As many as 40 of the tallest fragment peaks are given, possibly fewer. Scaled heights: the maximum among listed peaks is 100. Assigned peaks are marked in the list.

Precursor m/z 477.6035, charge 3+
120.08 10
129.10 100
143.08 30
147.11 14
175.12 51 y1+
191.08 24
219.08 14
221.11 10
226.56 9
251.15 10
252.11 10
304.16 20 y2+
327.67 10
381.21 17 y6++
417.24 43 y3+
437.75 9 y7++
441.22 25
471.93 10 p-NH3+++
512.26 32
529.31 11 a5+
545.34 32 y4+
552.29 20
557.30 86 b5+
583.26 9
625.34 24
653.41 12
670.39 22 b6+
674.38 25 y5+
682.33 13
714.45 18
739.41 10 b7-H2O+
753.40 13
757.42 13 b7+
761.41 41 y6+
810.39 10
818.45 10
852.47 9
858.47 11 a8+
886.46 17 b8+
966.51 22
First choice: LRTGEISEKLER (99%)
Modified residues: none
Calculated mass: 1429.7889 Da
Precursor error: -0.2 ppm
Intensity explained: 48%
Source protein: Small ribosomal subunit biogenesis GTPase RsgA (rsgA, H9UEP7)
Organism: Fervidobacterium pennivorans
Precursor neutral mass: 1429.789 Da
Residues whose order the peaks leave open: L1-E5

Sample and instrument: Material from Fervidobacterium pennivorans DSM 9078 was analysed. Conditions of this sample: strain: DSM 9078; genome: CP003260. Digestion of the proteins employed trypsin. The peptides were measured on Orbitrap Exploris 480.